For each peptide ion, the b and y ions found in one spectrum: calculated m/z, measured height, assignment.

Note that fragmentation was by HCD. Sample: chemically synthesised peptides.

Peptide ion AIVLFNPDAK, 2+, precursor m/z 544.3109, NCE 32
  147.113:27 "y_1"
  185.128:1000 "b_2"
  218.150:193 "y_2"
  284.197:479 "b_3"
  333.177:39 "y_3"
  346.174:12 "y_6^2"
  397.281:40 "b_4"
  402.716:19 "y_7^2"
  430.230:704 "y_4"
  452.250:12 "y_8^2"
  544.273:352 "y_5"
  691.341:903 "y_6"
  804.425:721 "y_7"
  903.493:691 "y_8"
  1016.578:5 "y_9"

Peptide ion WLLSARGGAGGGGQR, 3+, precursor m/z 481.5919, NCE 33
  175.119:125 "y_1"
  300.171:65 "b_2"
  303.178:6 "y_2"
  360.199:7 "y_3"
  436.726:11 "y_10^2"
  472.244:50 "y_11^2"
  474.242:18 "y_5"
  515.760:339 "y_12^2"
  531.263:38 "y_6"
  572.302:1000 "y_13^2"
  602.300:19 "y_7"
  628.845:466 "y_14^2"
  634.828:14 "b_14^2"
  659.322:19 "y_8"
  716.343:80 "y_9"

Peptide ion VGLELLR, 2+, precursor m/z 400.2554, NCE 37
  157.097:163 "b_2"
  175.119:612 "y_1"
  270.181:18 "b_3"
  288.203:129 "y_2"
  322.211:2 "y_5^2"
  399.224:3 "b_4"
  401.287:463 "y_3"
  530.330:510 "y_4"
  625.392:4 "b_6"
  643.414:211 "y_5"
  700.435:1000 "y_6"

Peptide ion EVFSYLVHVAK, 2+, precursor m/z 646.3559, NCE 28
  147.113:121 "y_1"
  218.150:171 "y_2"
  229.118:677 "b_2"
  317.218:153 "y_3"
  376.187:97 "b_3"
  415.250:94 "y_7^2"
  454.277:448 "y_4"
  458.766:154 "y_8^2"
  463.219:37 "b_4"
  532.300:707 "y_9^2"
  553.346:385 "y_5"
  581.835:85 "y_10^2"
  626.282:22 "b_5"
  666.430:540 "y_6"
  739.366:48 "b_6"
  829.493:529 "y_7"
  838.435:25 "b_7"
  916.525:801 "y_8"
  975.493:53 "b_8"
  1063.594:1000 "y_9"
  1074.562:61 "b_9"
  1145.599:44 "b_10"
  1162.662:11 "y_10"

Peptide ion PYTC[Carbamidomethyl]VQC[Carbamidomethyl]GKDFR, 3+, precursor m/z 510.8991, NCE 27
  175.119:27 "y_1"
  261.123:186 "b_2"
  283.158:3 "y_4^2"
  311.669:13 "y_5^2"
  322.187:603 "y_2"
  362.171:46 "b_3"
  391.684:27 "y_6^2"
  437.214:57 "y_3"
  455.714:27 "y_7^2"
  522.202:49 "b_4"
  565.309:21 "y_4"
  585.263:213 "y_9^2"
  605.255:211 "b_10^2"
  621.270:39 "b_5"
  622.331:94 "y_5"
  635.787:1000 "y_10^2"
  717.319:579 "y_11^2"
  749.329:21 "b_6"
  782.361:131 "y_6"
  909.359:3 "b_7"
  910.420:83 "y_7"
  966.381:4 "b_8"
  1009.488:49 "y_8"
  1169.519:15 "y_9"